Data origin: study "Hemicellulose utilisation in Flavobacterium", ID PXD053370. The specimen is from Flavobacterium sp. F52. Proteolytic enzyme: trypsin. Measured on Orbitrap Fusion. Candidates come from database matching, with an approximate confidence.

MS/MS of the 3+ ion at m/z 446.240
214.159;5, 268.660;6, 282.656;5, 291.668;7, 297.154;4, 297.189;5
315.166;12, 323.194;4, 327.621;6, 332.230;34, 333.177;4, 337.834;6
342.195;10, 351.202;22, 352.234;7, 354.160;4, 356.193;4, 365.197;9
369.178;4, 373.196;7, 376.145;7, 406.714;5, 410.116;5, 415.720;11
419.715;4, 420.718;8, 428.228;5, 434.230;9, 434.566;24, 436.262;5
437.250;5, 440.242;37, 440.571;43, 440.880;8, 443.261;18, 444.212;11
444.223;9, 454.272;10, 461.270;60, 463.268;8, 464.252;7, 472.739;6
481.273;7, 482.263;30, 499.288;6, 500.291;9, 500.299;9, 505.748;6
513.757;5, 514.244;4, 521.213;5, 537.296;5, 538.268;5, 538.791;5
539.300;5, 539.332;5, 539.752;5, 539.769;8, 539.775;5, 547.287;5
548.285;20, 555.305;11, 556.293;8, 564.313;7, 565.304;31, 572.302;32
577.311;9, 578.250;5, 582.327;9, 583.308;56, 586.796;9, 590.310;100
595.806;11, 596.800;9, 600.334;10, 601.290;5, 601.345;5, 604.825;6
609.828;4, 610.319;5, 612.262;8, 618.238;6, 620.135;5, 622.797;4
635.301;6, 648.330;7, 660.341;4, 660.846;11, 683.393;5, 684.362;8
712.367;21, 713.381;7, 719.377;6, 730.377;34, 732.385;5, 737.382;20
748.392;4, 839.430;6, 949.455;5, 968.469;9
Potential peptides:
- QIKETFEEGKK 99%
Calculated mass: 1335.7034 Da
Matched intensity: 53%
Cleavages seen: 8 of 10
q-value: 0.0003
Residues whose order the peaks leave open: K3-E4, G9-K10
Peak labels: 214.16 is a2+, 291.67 is b5-H2O++, 297.15 is internal EGK-H2O, 315.17 is internal EGK, 332.23 is y3+, 352.23 is b3-H2O+, 365.20 is b6-H2O++, 419.72 is y7++, 440.24 is parent-H2O+++, 440.57 is parent-NH3+++, 443.26 is y4-H2O+, 461.27 is y4+, 481.27 is b4-H2O+, 482.26 is b4-NH3+, 499.29 is b4+, 539.78 is y9-NH3++, 548.29 is y9++, 572.30 is y5-H2O+, 582.33 is b5-H2O+, 583.31 is b5-NH3+, 586.80 is b10-H2O++, 590.31 is y5+, 595.81 is b10++, 600.33 is b5+, 604.83 is y10++, 719.38 is y6-H2O+, 730.38 is b6-NH3+, 737.38 is y6+, 949.46 is y8-H2O+